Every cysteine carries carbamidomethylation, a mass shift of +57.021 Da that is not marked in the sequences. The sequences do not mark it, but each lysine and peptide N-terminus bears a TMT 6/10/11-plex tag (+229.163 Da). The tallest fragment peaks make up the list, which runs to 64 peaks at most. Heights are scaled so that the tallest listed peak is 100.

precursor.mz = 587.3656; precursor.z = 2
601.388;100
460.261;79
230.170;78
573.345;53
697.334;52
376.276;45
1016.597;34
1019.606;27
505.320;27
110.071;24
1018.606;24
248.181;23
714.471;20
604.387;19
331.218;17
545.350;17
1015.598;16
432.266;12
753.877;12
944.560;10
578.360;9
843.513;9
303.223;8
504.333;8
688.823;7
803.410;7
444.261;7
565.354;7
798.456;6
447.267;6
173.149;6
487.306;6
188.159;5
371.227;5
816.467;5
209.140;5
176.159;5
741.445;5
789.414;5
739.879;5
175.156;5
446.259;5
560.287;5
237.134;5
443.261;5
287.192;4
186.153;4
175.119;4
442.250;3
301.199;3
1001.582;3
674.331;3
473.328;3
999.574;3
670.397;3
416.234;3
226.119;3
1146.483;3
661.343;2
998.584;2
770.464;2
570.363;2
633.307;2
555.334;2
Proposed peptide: TEIPAGK (0.75)
Measured neutral mass: 1172.717 Da
Fragment annotation:
601.388;100 [y4]
460.261;79 [b2]
230.170;78 [intact tag]
573.345;53 [b3]
697.334;52 [?]
376.276;45 [y1]
1016.597;34 [?]
1019.606;27 [?]
505.320;27 [?]
110.071;24 [?]
1018.606;24 [?]
248.181;23 [?]
714.471;20 [y5]
604.387;19 [?]
331.218;17 [b1]
545.350;17 [a3]
1015.598;16 [?]
432.266;12 [a2]
753.877;12 [?]
944.560;10 [?]
578.360;9 [prec-H2O^2]
843.513;9 [y6]
303.223;8 [a1]
504.333;8 [y3]
688.823;7 [?]
803.410;7 [?]
444.261;7 [?]
565.354;7 [?]
798.456;6 [b6]
447.267;6 [?]
173.149;6 [?]
487.306;6 [y3-NH3]
188.159;5 [?]
371.227;5 [?]
816.467;5 [?]
209.140;5 [?]
176.159;5 [?]
741.445;5 [?]
789.414;5 [?]
739.879;5 [?]
175.156;5 [?]
446.259;5 [?]
560.287;5 [?]
237.134;5 [?]
443.261;5 [?]
287.192;4 [?]
186.153;4 [?]
175.119;4 [?]
442.250;3 [b2-H2O]
301.199;3 [y4^2]
1001.582;3 [?]
674.331;3 [?]
473.328;3 [?]
999.574;3 [?]
670.397;3 [b4]
416.234;3 [?]
226.119;3 [PAG internal]
1146.483;3 [?]
661.343;2 [?]
998.584;2 [?]
770.464;2 [a6]
570.363;2 [?]
633.307;2 [?]
555.334;2 [b3-H2O]

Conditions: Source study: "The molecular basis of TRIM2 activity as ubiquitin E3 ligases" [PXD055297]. The study's record names Homo sapiens and Mus musculus. Sample details: method: TMT isobaric labelling, high pH reversed-phase fractionation, nanoLC-MS/MS DDA; fraction: fraction 11. The peptides result from digestion with trypsin. How were the ions fragmented? By HCD.